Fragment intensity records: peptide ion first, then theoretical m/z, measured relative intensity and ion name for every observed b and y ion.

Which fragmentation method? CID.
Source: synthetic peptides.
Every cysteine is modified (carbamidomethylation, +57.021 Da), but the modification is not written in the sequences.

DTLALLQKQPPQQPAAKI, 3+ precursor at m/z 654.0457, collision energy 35
pico m/z 217.0819, int. 20 <b2>
pico m/z 260.1969, int. 140 <y2>
pico m/z 330.1660, int. 40 <b3>
pico m/z 331.2340, int. 20 <y3>
pico m/z 401.2031, int. 70 <b4>
pico m/z 402.2711, int. 30 <y4>
pico m/z 426.7505, int. 20 <y8^2>
pico m/z 442.2660, int. 60 <b8^2>
pico m/z 475.2769, int. 999 <y9^2>
pico m/z 499.3239, int. 130 <y5>
pico m/z 506.2953, int. 170 <b9^2>
pico m/z 514.2871, int. 130 <b5>
pico m/z 539.3062, int. 50 <y10^2>
pico m/z 554.8217, int. 150 <b10^2>
pico m/z 603.3537, int. 60 <y11^2>
pico m/z 627.3824, int. 200 <y6>
pico m/z 667.3830, int. 130 <y12^2>
pico m/z 723.9250, int. 290 <y13^2>
pico m/z 731.4066, int. 90 <b13^2>
pico m/z 755.4410, int. 50 <y7>
pico m/z 780.4670, int. 230 <y14^2>
pico m/z 815.9856, int. 190 <y15^2>
pico m/z 850.9702, int. 869 <b16^2>
pico m/z 852.4938, int. 310 <y8>
pico m/z 872.5276, int. 90 <y16^2>
pico m/z 883.5247, int. 70 <b8>
pico m/z 915.0176, int. 160 <b17^2>
pico m/z 949.5466, int. 290 <y9>
pico m/z 1011.5833, int. 430 <b9>
pico m/z 1333.7587, int. 20 <y12>

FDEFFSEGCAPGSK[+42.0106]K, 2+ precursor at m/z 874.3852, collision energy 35
pico m/z 263.1026, int. 30 <b2>
pico m/z 317.2183, int. 40 <y2>
pico m/z 392.1452, int. 100 <b3>
pico m/z 404.2504, int. 30 <y3>
pico m/z 423.7105, int. 10 <y8^2>
pico m/z 461.2718, int. 50 <y4>
pico m/z 539.2136, int. 120 <b4>
pico m/z 558.3246, int. 999 <y5>
pico m/z 605.2820, int. 20 <y11^2>
pico m/z 629.3617, int. 250 <y6>
pico m/z 678.8163, int. 30 <y12^2>
pico m/z 686.2820, int. 110 <b5>
pico m/z 743.3376, int. 70 <y13^2>
pico m/z 773.3141, int. 50 <b6>
pico m/z 789.3923, int. 120 <y7>
pico m/z 800.8510, int. 10 <y14^2>
pico m/z 801.3325, int. 20 <b14^2>
pico m/z 846.4138, int. 579 <y8>
pico m/z 902.3567, int. 100 <b7>
pico m/z 959.3781, int. 30 <b8>
pico m/z 975.4564, int. 210 <y9>
pico m/z 1062.4884, int. 619 <y10>
pico m/z 1119.4088, int. 100 <b9>
pico m/z 1190.4459, int. 380 <b10>
pico m/z 1209.5569, int. 300 <y11>
pico m/z 1287.4987, int. 20 <b11>
pico m/z 1344.5201, int. 20 <b12>
pico m/z 1356.6252, int. 90 <y12>
pico m/z 1431.5521, int. 30 <b13>
pico m/z 1601.6577, int. 60 <b14>

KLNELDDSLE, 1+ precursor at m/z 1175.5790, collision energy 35
pico m/z 485.2718, int. 30 <b4>
pico m/z 598.3559, int. 90 <b5>
pico m/z 691.3145, int. 10 <y6>
pico m/z 713.3828, int. 290 <b6>
pico m/z 828.4098, int. 490 <b7>
pico m/z 915.4418, int. 190 <b8>
pico m/z 934.4000, int. 30 <y8>
pico m/z 1028.5259, int. 999 <b9>
pico m/z 1047.4840, int. 40 <y9>